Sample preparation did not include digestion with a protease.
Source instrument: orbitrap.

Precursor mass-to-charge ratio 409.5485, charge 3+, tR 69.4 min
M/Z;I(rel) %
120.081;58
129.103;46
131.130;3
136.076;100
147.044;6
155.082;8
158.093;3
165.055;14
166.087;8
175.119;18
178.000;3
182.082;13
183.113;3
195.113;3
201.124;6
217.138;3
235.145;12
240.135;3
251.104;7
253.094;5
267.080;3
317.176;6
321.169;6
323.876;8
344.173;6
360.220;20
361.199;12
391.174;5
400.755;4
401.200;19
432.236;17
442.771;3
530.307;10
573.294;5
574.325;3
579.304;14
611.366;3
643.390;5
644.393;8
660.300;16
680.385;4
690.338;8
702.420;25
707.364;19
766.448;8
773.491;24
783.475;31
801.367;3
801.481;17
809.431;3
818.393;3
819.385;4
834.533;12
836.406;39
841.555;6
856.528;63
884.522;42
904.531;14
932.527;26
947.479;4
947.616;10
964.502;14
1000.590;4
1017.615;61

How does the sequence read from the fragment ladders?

The precursor at m/z 409.5485, charge 3+, has a neutral mass of 1225.624 Da.

The y series is read from the C-terminus and starts from water plus a proton (19.018):
y1 175.119: +156.101 = R
y2 361.199: +186.080 = W
y3 432.236: +71.037 = A
y4 579.304: +147.068 = F
y5 707.364: +128.060 = Q
y6 836.406: +129.042 = E
y7 964.502: +128.096 = K
Mass difference, last y ion to MH+: 262.13 = a mass that would fit V + Y

Sequence with mass gaps: [gap 262.13]KEQFAWR.

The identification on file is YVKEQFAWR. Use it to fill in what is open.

The gap of 262.13 is YV, calculated 262.132.
Whole peptide: calculated 1225.624 Da, measured 1225.624.

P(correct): 0.99
Ions assigned:
120.081	immonium F
136.076	immonium Y
158.093	y1-NH3
175.119	y1
235.145	a2
344.173	y2-NH3
361.199	y2
432.236	y3
579.304	y4
690.338	y5-NH3
707.364	y5
818.393	y6-H2O
819.385	y6-NH3
836.406	y6
947.479	y7-NH3
964.502	y7